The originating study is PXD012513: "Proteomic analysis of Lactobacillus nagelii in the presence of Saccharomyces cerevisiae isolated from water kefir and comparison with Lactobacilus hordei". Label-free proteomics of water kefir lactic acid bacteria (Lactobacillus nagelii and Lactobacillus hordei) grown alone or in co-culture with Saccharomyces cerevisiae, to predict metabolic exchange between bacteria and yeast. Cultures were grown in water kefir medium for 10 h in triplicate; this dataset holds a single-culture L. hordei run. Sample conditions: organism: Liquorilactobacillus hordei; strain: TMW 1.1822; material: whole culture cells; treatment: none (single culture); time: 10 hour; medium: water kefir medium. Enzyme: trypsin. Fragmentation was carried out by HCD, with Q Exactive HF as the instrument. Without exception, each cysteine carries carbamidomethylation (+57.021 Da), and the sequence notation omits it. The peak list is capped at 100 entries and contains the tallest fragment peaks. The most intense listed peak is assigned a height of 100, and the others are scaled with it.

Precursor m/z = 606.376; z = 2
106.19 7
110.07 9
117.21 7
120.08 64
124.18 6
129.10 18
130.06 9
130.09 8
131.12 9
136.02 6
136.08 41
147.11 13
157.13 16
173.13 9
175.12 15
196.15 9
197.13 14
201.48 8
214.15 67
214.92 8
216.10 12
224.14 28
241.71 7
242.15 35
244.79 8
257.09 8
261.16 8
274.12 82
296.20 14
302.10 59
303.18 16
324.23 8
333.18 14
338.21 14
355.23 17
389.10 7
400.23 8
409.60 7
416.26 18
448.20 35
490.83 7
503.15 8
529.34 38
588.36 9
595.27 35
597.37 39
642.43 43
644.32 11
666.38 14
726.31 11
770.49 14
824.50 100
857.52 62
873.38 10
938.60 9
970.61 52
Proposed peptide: QLLSQILIQR
Reliability: 99%
Formula: C54H98N16O15; Calculated mass: 1210.7398 Da; Matched intensity: 39%; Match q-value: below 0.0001; Protein match: Aminoglycoside phosphotransferase domain-containing protein (BSQ49_06875, A0A3S6QPF9); Location: 120-129
Peak identities: 214.15 -> a2, 857.52 -> y7, 970.61 -> y8, 642.43 -> y5, 597.37 -> precursor-18^2+, 529.34 -> y4, 242.15 -> b2, 224.14 -> b2-18, 416.26 -> y3, 355.23 -> b3, 303.18 -> y2, 175.12 -> y1, 770.49 -> y6, 338.21 -> b3-17, 666.38 -> b6-17